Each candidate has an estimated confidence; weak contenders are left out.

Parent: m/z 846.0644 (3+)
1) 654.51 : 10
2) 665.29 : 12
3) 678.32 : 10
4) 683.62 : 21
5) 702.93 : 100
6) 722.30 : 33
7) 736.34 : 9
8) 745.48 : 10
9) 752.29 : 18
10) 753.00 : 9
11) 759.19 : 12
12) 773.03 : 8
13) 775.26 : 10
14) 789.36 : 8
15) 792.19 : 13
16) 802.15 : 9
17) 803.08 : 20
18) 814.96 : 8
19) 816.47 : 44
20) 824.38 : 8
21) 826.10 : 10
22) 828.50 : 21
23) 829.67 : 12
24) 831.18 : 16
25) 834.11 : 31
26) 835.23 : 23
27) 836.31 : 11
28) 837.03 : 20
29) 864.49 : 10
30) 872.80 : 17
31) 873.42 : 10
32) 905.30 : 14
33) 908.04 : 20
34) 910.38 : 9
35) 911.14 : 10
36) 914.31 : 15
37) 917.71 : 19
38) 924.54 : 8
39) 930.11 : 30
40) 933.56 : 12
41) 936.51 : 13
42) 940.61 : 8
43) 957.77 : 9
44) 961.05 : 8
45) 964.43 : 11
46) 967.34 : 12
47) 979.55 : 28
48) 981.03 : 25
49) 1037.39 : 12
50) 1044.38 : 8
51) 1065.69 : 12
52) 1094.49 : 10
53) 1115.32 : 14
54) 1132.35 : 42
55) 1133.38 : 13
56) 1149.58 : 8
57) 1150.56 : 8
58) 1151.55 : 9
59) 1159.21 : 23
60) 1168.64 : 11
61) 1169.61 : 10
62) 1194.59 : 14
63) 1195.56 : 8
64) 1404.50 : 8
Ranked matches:
1) GSDC(+45.99)GIVNINIPTNGAEIGGAFGGEK | fairly high, 90%
Monoisotopic mass: 2535.1734 Da; Mass error: -0.8 ppm; Bonds covered: 10 of 25; From protein: aldehyde dehydrogenase (NAD(+)) (BEMITA_LOCUS9541, A0A9P0C9D1); Location: 480-505; Stretches of unproven order: G1-I6, T13-A16, E17-I18, G20-K26
Fragment assignments: {"y7": 665.29, "y8 +G": 722.30, "y10 +EI": 964.43, "y14²⁺": 654.51, "y15 +P": 1404.50, "y15²⁺": 702.93, "y16²⁺ +I": 759.19, "y17²⁺ +N": 816.47, "y18²⁺ +I": 872.80, "y19²⁺ +N": 930.11, "y20²⁺ +V": 979.55, "b7": 678.32, "b8 +N": 792.19, "b9 +I": 905.30, "b11 +NI": 1132.35, "b18²⁺": 908.04, "b19²⁺ +G": 936.51, "b11 isotope": 1133.38}

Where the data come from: This sample is of Bemisia tabaci origin. Sample conditions: material: whole adult insects; medium: cotton seedlings. The protein sample was treated with trypsin for digestion. MS instrument: LTQ Orbitrap Velos. Fragments were measured at unit resolution, so match them within 0.5 m/z.